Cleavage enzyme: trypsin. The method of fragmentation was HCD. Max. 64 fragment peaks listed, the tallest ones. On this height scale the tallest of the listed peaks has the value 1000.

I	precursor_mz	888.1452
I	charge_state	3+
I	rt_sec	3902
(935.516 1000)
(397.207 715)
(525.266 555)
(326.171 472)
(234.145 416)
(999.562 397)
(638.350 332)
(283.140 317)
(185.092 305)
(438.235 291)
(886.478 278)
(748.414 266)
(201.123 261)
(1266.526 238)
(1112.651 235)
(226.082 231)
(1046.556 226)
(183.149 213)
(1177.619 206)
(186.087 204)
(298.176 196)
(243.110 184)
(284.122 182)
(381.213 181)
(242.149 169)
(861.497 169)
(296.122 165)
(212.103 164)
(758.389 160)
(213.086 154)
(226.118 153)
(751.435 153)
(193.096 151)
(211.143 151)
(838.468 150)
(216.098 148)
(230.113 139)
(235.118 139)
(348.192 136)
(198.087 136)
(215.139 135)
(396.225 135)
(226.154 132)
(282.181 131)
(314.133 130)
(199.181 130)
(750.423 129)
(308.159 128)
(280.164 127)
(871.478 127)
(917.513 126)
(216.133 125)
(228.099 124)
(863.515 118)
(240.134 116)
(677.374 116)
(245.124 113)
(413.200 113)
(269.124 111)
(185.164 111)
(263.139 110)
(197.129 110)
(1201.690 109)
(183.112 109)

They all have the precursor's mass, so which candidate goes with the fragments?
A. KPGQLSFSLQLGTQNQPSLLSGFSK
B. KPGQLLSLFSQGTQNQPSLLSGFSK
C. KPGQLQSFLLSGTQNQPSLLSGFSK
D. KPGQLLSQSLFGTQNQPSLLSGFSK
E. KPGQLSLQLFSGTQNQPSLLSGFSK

Answer C: KPGQLQSFLLSGTQNQPSLLSGFSK. The number of matched b and y ions is 11 for A, 11 for B, 14 for C, 11 for D and 12 for E.

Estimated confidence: 0.99
Peak assignments:
m/z 935.516: y_9
m/z 525.266: y_5
m/z 234.145: y_2
m/z 999.562: b_9
m/z 638.350: y_6
m/z 283.140: int. PGQ
m/z 438.235: y_4
m/z 886.478: b_8
m/z 1112.651: b_10
m/z 1046.556: y_10-NH3
m/z 1177.619: y_11
m/z 298.176: int. PSL
m/z 381.213: y_3
m/z 751.435: y_7
m/z 838.468: y_8
m/z 348.192: int. SFL
m/z 396.225: int. PGQL
m/z 226.154: b_2
m/z 280.164: int. PSL-H2O
m/z 917.513: y_9-H2O
m/z 216.133: y_2-H2O
m/z 263.139: y_5^2